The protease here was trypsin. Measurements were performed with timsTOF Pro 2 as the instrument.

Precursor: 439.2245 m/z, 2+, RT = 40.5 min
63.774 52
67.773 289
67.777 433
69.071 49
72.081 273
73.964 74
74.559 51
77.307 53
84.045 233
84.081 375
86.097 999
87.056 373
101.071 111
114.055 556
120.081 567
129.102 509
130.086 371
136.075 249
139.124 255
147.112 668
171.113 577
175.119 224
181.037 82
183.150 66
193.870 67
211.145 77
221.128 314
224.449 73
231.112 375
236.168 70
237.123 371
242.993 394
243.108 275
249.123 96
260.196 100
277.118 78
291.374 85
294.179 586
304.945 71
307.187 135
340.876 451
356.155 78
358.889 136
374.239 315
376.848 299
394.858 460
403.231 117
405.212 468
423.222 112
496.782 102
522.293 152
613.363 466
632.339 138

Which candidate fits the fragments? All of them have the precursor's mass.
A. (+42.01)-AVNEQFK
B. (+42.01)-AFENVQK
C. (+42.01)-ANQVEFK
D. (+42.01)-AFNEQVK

Answer: C, (+42.01)-ANQVEFK. For the b and y ions, the match counts are 3 for A, 3 for B, 6 for C and 3 for D.

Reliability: 95%
Explained peaks:
mz,ion
147.112,y_1
294.179,y_2
120.081,imm F
114.055,b_1
129.102,y_1-H2O
405.212,y_3-H2O
84.081,imm K-NH3
87.056,imm N
130.086,y_1-NH3
72.081,imm V
84.045,imm E-H2O
522.293,y_4
632.339,y_5-H2O
423.222,y_3
101.071,imm Q
356.155,b_3